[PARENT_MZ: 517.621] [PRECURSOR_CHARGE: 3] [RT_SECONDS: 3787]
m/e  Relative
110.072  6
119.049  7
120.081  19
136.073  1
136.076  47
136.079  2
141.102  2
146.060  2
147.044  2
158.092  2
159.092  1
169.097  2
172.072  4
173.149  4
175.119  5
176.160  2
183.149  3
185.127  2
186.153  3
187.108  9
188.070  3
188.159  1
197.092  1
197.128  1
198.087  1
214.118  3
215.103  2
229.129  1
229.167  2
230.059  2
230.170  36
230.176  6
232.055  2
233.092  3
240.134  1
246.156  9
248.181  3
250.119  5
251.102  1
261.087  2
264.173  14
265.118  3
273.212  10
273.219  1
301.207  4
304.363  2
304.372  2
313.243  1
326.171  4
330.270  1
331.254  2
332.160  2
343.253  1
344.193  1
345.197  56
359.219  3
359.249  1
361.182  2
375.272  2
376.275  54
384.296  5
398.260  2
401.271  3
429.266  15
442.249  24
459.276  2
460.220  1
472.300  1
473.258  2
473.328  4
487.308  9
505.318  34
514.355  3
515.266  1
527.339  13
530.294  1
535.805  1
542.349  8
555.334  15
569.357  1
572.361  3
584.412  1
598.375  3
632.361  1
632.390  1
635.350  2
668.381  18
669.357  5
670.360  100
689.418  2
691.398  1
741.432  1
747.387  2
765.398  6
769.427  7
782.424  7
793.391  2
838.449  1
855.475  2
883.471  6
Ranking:
* (tmt)-DPIDVNYEK(tmt) (very strong)
Monoisotopic mass: 1549.8394 Da; Share of listed intensity explained: 65%; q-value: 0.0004; From protein: Poly [ADP-ribose] polymerase 1 (PARP1, P09874); Position in protein: 788-796; Organism: Homo sapiens; Measured neutral mass: 1549.841 Da; Order not shown by the fragments: none
What each peak is: 376.275 -> y_1, 505.318 -> y_2, 668.381 -> y_3, 782.424 -> y_4, 345.197 -> b_1, 442.249 -> b_2, 555.334 -> b_3, 670.360 -> b_4, 769.427 -> b_5, 883.471 -> b_6, 359.249 -> y_1-NH3, 487.308 -> y_2-H2O, 765.398 -> y_4-NH3, 527.339 -> a_3, 741.432 -> a_5, 855.475 -> a_6, 187.108 -> int. DV-CO, 214.118 -> int. VN, 215.103 -> int. DV, 326.171 -> int. PID, 136.076 -> imm Y, 230.170 -> tag ion

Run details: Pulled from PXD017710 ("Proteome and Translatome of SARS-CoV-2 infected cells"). Source organism: Homo sapiens. Experimental condition: run type: fraction series; material: cells; fraction: 3. Digestion protease: trypsin. Mass spectrometer: Q Exactive HF. Fragmentation method: HCD.